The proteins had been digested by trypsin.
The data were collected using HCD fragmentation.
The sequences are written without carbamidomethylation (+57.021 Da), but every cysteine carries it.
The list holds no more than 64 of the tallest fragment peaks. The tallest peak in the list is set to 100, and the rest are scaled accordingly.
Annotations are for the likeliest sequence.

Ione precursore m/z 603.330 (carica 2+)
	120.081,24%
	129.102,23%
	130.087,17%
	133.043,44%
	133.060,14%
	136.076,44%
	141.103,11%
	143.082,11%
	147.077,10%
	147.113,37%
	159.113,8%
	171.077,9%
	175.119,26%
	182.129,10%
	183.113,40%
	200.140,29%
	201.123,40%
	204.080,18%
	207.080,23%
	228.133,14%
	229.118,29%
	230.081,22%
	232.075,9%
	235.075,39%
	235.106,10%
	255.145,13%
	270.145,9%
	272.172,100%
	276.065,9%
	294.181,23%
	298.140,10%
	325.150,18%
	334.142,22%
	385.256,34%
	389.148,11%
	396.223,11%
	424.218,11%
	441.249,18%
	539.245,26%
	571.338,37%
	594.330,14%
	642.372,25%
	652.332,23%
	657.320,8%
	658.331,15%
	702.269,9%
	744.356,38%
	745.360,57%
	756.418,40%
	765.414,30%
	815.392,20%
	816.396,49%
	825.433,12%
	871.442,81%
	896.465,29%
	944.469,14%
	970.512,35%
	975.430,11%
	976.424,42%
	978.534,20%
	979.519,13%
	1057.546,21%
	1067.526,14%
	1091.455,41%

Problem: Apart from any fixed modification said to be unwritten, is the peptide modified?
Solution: No, none.

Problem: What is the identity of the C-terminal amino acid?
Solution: Lysine, symbol K.

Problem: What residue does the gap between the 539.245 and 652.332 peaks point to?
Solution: The difference is 113.087, which corresponds to leucine or isoleucine (L/I), residue mass 113.084.

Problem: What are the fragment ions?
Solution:
mz,ion
136.076,immonium Y
147.113,y1
765.414,y7
200.140,a2
539.245,y5
129.102,y1-H2O
652.332,y6
978.534,y9
441.249,b4
325.150,b3-NH3
130.087,y1-NH3
594.330,precursor-H2O++
228.133,b2
424.218,b4-NH3

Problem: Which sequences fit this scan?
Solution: QVNVLIGGYDK (0.99)

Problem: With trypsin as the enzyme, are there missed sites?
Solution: Zero.

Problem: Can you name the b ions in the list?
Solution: b2 and b4.

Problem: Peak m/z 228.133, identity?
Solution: m/z 228.133 is assigned as b2, that is, the first 2 residues (QV), charge 1+.

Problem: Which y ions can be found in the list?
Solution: y1, y5, y6, y7 and y9.